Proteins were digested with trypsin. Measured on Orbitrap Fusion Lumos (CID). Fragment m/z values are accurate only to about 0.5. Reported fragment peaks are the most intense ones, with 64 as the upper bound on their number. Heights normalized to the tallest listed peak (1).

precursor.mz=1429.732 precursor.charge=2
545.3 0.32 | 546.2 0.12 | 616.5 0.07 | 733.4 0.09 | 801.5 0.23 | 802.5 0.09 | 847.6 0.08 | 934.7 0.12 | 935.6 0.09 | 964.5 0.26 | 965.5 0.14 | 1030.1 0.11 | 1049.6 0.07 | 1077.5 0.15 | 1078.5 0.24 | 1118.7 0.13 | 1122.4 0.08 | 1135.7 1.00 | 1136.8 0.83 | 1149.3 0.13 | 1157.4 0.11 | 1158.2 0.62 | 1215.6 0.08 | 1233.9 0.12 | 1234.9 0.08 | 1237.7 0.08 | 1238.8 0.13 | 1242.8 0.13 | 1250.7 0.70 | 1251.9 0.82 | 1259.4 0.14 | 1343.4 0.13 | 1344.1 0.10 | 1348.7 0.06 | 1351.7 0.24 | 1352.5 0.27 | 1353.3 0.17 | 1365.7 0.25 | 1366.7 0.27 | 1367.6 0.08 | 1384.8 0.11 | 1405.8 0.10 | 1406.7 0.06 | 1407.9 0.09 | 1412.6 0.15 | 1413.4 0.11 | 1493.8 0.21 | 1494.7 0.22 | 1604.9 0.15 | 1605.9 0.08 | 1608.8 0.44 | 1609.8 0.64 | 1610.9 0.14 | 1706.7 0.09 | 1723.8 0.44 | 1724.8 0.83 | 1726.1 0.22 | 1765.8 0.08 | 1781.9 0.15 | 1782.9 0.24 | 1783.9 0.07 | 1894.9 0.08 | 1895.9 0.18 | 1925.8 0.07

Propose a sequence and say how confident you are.
(+229.16)-LSDAGQYLC(+57.02)QAGDDSNSNK(+229.16)K(+229.16) [very high, 99%]

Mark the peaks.
733.4 -> y2, 847.6 -> y3, 934.7 -> y4, 1135.7 -> y6, 1250.7 -> y7, 1493.8 -> y10, 1781.9 -> y12, 1894.9 -> y13, 1122.4 -> y16^2, 545.3 -> b3, 616.5 -> b4, 801.5 -> b6, 964.5 -> b7, 1077.5 -> b8, 1237.7 -> b9, 1608.8 -> b13, 1723.8 -> b14, 1118.7 -> y6-17, 1405.8 -> y9-17, 1604.9 -> y11-17, 1706.7 -> b14-17, 1049.6 -> a8, 1782.9 -> a15, 1365.7 -> y8 or b10, 546.2 -> b3 isotope, 802.5 -> b6 isotope, 935.6 -> y4 isotope, 965.5 -> b7 isotope, 1136.8 -> y6 isotope, 1406.7 -> y9-17 isotope, 1494.7 -> y10 isotope, 1605.9 -> y11-17 isotope

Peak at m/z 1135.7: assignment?
The annotation at m/z 1135.7 is y6, which stands for the last 6 residues (SNSNKK), charge 1+.